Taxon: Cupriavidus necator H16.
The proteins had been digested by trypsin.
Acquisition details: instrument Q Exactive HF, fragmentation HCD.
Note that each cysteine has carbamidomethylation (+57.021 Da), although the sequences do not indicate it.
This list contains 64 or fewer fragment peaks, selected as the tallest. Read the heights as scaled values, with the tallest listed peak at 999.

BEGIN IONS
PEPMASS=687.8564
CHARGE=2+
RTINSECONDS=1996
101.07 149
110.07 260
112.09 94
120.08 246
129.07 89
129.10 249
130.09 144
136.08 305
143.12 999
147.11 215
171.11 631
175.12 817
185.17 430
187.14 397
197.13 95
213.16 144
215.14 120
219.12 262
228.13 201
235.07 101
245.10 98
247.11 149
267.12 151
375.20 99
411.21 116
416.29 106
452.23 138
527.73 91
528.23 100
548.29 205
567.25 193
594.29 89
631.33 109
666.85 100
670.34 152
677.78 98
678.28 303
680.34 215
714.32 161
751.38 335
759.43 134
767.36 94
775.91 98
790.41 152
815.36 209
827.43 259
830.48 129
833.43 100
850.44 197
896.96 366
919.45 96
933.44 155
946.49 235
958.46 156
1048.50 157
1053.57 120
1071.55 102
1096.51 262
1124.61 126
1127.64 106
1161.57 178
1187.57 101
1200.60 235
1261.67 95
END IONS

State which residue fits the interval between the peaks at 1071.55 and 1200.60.
The gap comes to 129.05. The residue that fits is glutamate (E), residue mass 129.04.

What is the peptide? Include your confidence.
{"AVREELEMIER": "confident"}

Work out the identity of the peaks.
{"175.12": "y(1)+", "548.29": "y(4)+", "790.41": "y(6)+", "919.45": "y(7)+", "1048.50": "y(8)+", "171.11": "b(2)+", "827.43": "b(7)+", "1071.55": "b(9)+", "1200.60": "b(10)+", "1187.57": "y(9)-NH3+", "594.29": "y(9)-NH3++", "143.12": "a(2)+", "112.09": "imm. R-NH3"}
Likely interfering peptide: AVVGANAFAHASGIHQDGVLK/3 at m/z 688.03, with y(1)+ 147.11, y(4)+ 416.29, y(10)+ 1053.57, y(11)+ 1124.61, y(12)+ 1261.67